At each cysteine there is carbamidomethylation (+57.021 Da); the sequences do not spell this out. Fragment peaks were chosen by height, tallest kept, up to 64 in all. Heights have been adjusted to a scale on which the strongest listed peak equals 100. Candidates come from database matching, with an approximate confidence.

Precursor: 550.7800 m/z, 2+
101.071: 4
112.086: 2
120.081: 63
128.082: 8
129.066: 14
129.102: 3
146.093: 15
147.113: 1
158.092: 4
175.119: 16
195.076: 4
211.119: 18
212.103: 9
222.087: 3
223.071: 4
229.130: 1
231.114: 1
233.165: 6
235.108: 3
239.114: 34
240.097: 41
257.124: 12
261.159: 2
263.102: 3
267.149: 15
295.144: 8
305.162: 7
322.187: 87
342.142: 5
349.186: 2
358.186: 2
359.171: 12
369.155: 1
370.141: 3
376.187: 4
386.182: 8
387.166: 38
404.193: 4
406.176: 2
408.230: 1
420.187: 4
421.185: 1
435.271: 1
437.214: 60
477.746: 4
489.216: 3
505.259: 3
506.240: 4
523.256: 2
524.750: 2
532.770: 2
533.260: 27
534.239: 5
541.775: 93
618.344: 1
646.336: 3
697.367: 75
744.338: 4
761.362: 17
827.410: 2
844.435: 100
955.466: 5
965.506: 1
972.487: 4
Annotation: y1 +R (175.12), y2 +F (322.19), y3 +D (437.21), y5 +FI (697.37), y5++ (349.19), y6 +F (844.44), y7 +Q (972.49), b2 +QQ (257.12), b3 +F (404.19), y1-NH3 (158.09), y2-NH3 (305.16), y3-NH3 (420.19), y6-NH3 (827.41), y7-NH3 (955.47), y7-H2O++ (477.75), b2-H2O (239.11), b2-NH3 (240.10), b3-H2O (386.18), b3-NH3 (387.17), b4-NH3 (534.24), b5-H2O (646.34), b6-H2O (761.36), a1 (101.07), a2 (229.13), prec-H2O++ (541.78), int. FI-CO (233.17), int. DF-CO (235.11), int. FI (261.16), int. DF (263.10), int. FF-CO (267.15), int. FF (295.14), int. FID (376.19), int. FFI (408.23), int. FFID (523.26), imm. R-NH3 (112.09), imm. F (120.08)
Matches:
1) QQFFIDFR: very high
Modifications: none; Calculated mass: 1099.5451 Da; Mass error: +0.3 ppm; Share of listed intensity explained: 83%; Order taken from the database: F4-I5

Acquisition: Conditions of this sample: run type: standard. Ions fragmented via HCD. Material: synthetic peptides.